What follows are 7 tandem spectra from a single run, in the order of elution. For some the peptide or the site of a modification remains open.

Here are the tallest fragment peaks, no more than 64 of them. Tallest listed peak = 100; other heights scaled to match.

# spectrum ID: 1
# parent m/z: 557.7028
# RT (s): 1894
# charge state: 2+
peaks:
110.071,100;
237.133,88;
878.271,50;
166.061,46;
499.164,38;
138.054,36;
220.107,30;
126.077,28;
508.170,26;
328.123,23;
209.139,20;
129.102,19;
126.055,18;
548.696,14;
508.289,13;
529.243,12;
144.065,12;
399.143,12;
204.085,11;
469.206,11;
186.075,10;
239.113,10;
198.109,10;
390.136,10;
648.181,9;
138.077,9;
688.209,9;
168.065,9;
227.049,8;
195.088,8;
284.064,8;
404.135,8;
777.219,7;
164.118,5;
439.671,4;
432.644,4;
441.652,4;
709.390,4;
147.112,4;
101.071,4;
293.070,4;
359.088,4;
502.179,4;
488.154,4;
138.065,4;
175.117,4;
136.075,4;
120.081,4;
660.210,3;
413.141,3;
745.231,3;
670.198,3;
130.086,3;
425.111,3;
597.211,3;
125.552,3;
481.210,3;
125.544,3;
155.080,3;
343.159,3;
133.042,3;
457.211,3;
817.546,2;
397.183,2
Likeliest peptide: VHTEC[Carbamidomethyl]C[Carbamidomethyl]HGD, probability 0.99
Mods: carbamidomethylation on C5 and carbamidomethylation on C6
Chemical formula: C42H63N15O17S2
Error: -5.1 ppm
Backbone bonds with an ion: 6 of 8
Source protein: Albumin (ALB, P02768)
Precursor neutral mass: 1113.391 Da
Peptide ends: one end was not made by the enzyme
Order not fixed by the main ion series: H7-D9
Peaks accounted for: imm(H) 110.071; imm(C(cam)) 133.042; int. HG 195.088; a(2) 209.139; b(2) 237.133; int. HT 239.113; y(3) 328.123; y(4) 488.154; y(8)-H2O^2 499.164; y(8)^2 508.170; precursor-H2O^2 548.696; y(5) 648.181; y(6) 777.219; y(7) 878.271

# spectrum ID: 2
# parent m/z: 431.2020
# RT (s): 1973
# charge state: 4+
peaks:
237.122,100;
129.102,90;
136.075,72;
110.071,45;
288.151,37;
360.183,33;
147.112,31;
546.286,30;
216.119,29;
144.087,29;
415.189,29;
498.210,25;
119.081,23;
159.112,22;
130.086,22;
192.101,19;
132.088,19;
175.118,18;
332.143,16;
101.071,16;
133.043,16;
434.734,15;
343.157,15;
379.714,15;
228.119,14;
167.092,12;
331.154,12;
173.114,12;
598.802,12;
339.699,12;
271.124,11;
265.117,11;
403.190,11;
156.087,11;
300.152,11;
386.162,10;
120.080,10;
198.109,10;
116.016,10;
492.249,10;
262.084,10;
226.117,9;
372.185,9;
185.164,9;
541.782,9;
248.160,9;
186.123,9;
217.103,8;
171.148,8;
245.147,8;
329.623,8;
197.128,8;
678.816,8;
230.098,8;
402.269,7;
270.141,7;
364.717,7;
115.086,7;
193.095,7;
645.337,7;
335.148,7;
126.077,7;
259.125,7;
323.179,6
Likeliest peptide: TYTC[Carbamidomethyl]NVDH[Carbamidomethyl]KPSNTK, probability 0.55 or TYTC[Carbamidomethyl]NVDHK[Carbamidomethyl]PSNTK, probability 0.20
The fragments leave the site open.
Precursor neutral mass: 1720.779 Da
Peaks accounted for, taking the likeliest candidate: imm(H) 110.071; y(1)-H2O 129.102; y(1)-NH3 130.086; imm(C(cam)) 133.043; imm(Y) 136.075; y(1) 147.112; a(2) 237.122; y(2) 248.160; b(2) 265.117; y(7)^2 434.734; y(8)^2 492.249; y(9)^2 541.782; y(5) 546.286; y(10)^2 598.802; y(11)^2 678.816

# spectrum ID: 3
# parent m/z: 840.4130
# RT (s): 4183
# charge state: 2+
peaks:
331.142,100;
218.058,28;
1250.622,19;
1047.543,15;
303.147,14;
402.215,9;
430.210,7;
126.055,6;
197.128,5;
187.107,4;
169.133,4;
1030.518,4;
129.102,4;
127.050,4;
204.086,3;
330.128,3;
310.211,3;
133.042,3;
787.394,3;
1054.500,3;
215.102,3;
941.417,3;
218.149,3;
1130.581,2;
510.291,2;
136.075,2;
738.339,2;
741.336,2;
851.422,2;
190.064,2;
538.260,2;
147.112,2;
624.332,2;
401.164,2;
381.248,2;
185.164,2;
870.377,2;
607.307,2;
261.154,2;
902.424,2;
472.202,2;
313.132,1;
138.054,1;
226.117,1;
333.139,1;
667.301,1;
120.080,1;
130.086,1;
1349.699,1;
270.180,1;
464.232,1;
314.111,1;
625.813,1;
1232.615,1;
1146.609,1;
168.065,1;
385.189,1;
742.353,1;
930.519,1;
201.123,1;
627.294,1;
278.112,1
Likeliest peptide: C[Carbamidomethyl]GLVPVLAENYN[HexNAc]K, probability 0.80
Precursor neutral mass: 1678.811 Da
Peaks accounted for: y(1)-H2O 129.102; y(1)-NH3 130.086; a(1) 133.042; imm(Y) 136.075; y(1) 147.112; int. VP-CO 169.133; a(2) 190.064; int. VP 197.128; b(2) 218.058; int. GLV 270.180; int. NY 278.112; a(3) 303.147; int. LVP 310.211; b(3)-H2O 313.132; b(3) 331.142; int. PVLA 381.248; a(4) 402.215; b(4) 430.210; y(2) 464.232; int. PVLAE 510.291; int. PVLAEN 624.332; y(9)^2 625.813; y(3) 627.294; y(4) 741.336; y(5) 870.377; y(6) 941.417; y(7) 1054.500; y(9)-H2O 1232.615; y(9) 1250.622; y(10) 1349.699

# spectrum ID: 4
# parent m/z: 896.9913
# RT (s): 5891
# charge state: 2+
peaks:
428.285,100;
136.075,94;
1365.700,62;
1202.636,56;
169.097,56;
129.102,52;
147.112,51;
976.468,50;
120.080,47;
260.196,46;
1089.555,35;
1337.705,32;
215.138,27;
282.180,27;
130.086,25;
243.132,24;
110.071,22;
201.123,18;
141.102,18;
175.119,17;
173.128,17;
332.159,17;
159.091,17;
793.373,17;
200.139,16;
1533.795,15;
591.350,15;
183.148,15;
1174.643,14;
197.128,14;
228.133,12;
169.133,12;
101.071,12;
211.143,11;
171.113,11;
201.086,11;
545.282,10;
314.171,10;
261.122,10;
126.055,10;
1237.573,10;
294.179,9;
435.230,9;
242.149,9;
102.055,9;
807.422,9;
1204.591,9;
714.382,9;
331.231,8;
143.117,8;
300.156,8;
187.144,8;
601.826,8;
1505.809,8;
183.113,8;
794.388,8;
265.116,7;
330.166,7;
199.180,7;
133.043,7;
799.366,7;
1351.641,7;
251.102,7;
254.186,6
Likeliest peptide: SIDRLEFDLLYPAIK, probability 0.99
Mods: none
Chemical formula: C84H133N19O24
Error: -5.0 ppm
Backbone bonds with an ion: 9 of 14
Source protein: BPI fold-containing family B member 1 (BPIFB1, Q8TDL5)
Precursor neutral mass: 1791.968 Da
Peptide ends: one end was not made by the enzyme
Order not fixed by the main ion series: S1-I2, D3-E6, F7-D8
Peaks accounted for: imm(E) 102.055; imm(F) 120.080; y(1)-H2O 129.102; y(1)-NH3 130.086; imm(Y) 136.075; int. PA-CO 141.102; y(1) 147.112; int. PA 169.097; a(2) 173.128; b(2)-H2O 183.113; b(2) 201.123; int. LE-CO 215.138; int. LE 243.132; y(2) 260.196; int. YP 261.122; int. PAI 282.180; y(3) 331.231; int. YPA 332.159; y(4) 428.285; b(9)^2 545.282; y(5) 591.350; b(10)^2 601.826; b(6) 714.382; b(8) 976.468; b(9) 1089.555; a(10) 1174.643; b(10) 1202.636; a(11) 1337.705; b(11) 1365.700; b(13) 1533.795

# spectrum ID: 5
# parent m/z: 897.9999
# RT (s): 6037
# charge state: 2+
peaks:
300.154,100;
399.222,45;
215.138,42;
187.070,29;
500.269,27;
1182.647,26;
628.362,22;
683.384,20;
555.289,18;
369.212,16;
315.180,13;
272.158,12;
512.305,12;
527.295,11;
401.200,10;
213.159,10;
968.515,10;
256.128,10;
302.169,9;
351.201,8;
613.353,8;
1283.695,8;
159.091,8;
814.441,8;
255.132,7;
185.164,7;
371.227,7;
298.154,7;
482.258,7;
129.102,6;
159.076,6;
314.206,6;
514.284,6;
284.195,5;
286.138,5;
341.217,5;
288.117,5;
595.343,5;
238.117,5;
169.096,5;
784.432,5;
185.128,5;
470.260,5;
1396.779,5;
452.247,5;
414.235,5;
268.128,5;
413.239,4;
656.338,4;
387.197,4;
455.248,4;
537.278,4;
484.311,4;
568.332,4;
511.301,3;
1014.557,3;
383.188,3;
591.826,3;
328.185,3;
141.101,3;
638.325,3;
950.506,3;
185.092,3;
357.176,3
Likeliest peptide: unidentified
Precursor neutral mass: 1793.985 Da

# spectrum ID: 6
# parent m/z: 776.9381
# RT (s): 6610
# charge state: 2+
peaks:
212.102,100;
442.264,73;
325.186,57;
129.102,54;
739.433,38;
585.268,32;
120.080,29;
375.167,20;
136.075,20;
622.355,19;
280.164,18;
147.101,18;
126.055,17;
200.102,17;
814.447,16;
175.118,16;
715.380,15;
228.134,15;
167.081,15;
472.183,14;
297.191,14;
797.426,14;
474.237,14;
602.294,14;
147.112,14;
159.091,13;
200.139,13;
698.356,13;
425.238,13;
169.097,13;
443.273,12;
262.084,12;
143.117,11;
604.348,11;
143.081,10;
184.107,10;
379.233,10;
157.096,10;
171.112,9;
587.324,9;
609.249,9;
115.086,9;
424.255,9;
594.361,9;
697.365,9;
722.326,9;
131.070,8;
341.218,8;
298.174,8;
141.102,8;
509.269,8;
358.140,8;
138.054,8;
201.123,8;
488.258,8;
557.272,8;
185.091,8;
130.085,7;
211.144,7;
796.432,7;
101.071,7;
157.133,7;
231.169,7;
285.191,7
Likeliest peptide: QVM[Oxidation]NLLVPSLPNLV, probability 0.99
Mods: oxidation on M3
Chemical formula: C70H121N17O20S
Error: -5.0 ppm
Backbone bonds with an ion: 7 of 13
Source protein: BPI fold-containing family B member 1 (BPIFB1, Q8TDL5)
Precursor neutral mass: 1551.862 Da
Peptide ends: one end was not made by the enzyme
Order not fixed by the main ion series: Q1-V2, N4-L5, P8-L10, P11-N12, L13-V14
Peaks accounted for: a(1) 101.071; a(2) 200.139; b(2) 228.134; y(2) 231.169; int. PSL-H2O 280.164; int. PSL 298.174; int. LPN 325.186; int. NLL 341.218; b(3)-NH3 358.140; b(3) 375.167; y(4)-H2O 424.255; y(4)-NH3 425.238; y(4) 442.264; b(4)-NH3 472.183; int. VM[Oxidation]NL 474.237; int. PSLPN 509.269; b(5)-NH3 585.268; b(5) 602.294; int. PSLPNL 622.355; b(6)-H2O 697.365; b(6)-NH3 698.356; b(6) 715.380; y(7) 739.433; b(7)-H2O 796.432; b(7)-NH3 797.426; b(7) 814.447

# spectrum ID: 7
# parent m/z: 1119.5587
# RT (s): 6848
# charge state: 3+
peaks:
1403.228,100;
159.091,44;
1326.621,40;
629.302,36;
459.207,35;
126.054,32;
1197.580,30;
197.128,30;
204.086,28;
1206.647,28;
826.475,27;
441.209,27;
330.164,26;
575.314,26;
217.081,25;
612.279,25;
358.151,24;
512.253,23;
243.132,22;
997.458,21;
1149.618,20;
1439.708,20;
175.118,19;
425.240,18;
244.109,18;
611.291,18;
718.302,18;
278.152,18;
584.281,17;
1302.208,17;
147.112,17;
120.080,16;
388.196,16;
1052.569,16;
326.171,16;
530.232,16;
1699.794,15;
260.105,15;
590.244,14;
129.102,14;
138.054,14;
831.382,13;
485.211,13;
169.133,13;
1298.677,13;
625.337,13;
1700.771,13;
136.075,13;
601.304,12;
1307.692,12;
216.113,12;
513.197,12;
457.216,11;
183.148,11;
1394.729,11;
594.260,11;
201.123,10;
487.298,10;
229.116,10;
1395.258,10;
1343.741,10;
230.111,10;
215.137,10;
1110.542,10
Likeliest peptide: RVLDELTLTRTDLEMQ[Deamidated]IESLNEELAYMK with an M+2 precursor, probability 0.70 or RVLDELTLTRTDLEMQIESLNEELAYMK with an M+3 precursor, probability 0.20
The 1 Da shift has two readings: isotope or deamidation.
Source protein: Keratin, type I cytoskeletal 12 (KRT12, Q99456)
Precursor neutral mass: 3355.654 Da (M+2 peak)
Peaks accounted for, taking the likeliest candidate: b(2)-NH3^2 120.080; y(1)-H2O 129.102; imm(Y) 136.075; y(1) 147.112; y(2) 278.152; int. TDL 330.164; y(3) 441.209; int. DELT 459.207; y(4) 512.253; y(5) 625.337; y(8) 997.458; y(9) 1110.542; y(10) 1197.580; y(11) 1326.621; y(12) 1439.708; y(14) 1699.794

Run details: Organisms in this study: Mycobacterium tuberculosis and Homo sapiens. Sample details: extract: FASP tryptic digest. Enzymatic digestion was performed using trypsin. The peptide ions were fragmented by HCD; the mass spectrometer was Q Exactive.